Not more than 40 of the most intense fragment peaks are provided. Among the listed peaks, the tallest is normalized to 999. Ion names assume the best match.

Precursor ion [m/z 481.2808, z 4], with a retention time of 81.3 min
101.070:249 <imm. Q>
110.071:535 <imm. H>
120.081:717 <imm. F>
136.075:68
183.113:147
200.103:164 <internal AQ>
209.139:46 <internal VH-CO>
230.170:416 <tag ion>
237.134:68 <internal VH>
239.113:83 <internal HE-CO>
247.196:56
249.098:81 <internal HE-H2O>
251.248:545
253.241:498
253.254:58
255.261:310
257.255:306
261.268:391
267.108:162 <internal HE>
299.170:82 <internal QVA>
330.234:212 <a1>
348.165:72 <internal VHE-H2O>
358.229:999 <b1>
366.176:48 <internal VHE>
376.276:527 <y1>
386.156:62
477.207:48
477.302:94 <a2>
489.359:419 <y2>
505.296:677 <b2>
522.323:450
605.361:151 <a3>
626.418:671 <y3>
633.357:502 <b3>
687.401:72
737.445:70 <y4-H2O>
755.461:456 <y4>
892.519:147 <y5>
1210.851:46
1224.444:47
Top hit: (tmt)-QFQVAQVHEHLK(tmt)
Confidence: 99%
Mods: a TMT 6/10/11-plex tag on the N-terminus and a TMT 6/10/11-plex tag on K12
Elemental formula: C82[13C]8H142N22[15N]2O22
Bonds covered: 8 of 11
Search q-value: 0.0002
From protein: Trichohyalin-plectin-homology domain-containing protein (MGAL_10B032297, A0A8B6CA14)
Position in protein: 211-222
Organism: Mytilus galloprovincialis
Precursor neutral mass: 1921.094 Da

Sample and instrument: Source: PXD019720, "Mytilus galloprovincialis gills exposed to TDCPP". Source species: Mytilus galloprovincialis. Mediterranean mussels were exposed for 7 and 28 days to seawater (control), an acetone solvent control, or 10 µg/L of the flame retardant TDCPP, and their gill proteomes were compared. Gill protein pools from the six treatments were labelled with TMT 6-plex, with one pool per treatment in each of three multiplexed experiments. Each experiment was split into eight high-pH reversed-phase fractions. Sample details: run type: fraction series; material: gills; mixed conditions: control, solvent control (acetone) and TDCPP 10 µg/L at 7 and 28 days; extract: high pH reversed-phase peptide fraction; fraction: fraction 6. The protein sample was treated with trypsin for digestion. The instrument in this experiment was LTQ Orbitrap Elite.